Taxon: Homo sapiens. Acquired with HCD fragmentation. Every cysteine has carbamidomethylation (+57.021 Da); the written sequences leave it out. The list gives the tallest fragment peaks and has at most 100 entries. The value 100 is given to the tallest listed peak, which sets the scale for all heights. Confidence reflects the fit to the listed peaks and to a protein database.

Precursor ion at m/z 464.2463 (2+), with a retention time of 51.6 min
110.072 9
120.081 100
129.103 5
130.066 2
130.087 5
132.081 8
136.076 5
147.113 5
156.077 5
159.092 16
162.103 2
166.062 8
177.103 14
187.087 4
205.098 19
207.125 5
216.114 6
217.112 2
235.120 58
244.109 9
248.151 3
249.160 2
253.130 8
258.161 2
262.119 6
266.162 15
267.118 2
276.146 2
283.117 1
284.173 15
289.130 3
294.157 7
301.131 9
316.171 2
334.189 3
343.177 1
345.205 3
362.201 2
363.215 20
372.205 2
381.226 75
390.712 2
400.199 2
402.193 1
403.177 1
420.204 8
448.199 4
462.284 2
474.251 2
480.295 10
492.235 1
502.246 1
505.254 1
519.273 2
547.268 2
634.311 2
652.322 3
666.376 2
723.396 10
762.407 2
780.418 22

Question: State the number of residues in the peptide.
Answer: 8 residues long.

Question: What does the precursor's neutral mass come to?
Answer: First m/z − 1.00728, then × 2: 926.478 Da.

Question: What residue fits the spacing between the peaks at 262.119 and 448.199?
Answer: The observed gap, 186.080, agrees with the residue mass of tryptophan (W), 186.079.

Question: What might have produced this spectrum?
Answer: FGGWVPHK
Reliability: 99%

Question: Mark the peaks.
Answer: imm(H) 110.072, imm(F) 120.081, y1-H2O 129.103, y1-NH3 130.087, y1 147.113, imm(W) 159.092, a2 177.103, b2-H2O 187.087, b2 205.098, internal PH-CO 207.125, internal PH 235.120, b3-H2O 244.109, b3 262.119, y2-H2O 266.162, y2 284.173, internal GGW 301.131, internal VPH 334.189, internal GWV 343.177, y6^2 362.201, y3-H2O 363.215, y3 381.226, y7^2 390.712, internal GGWV 400.199, a4 420.204, b4 448.199, y4-H2O 462.284, y4 480.295, a5 519.273, b5 547.268, y5 666.376, y6 723.396, y7 780.418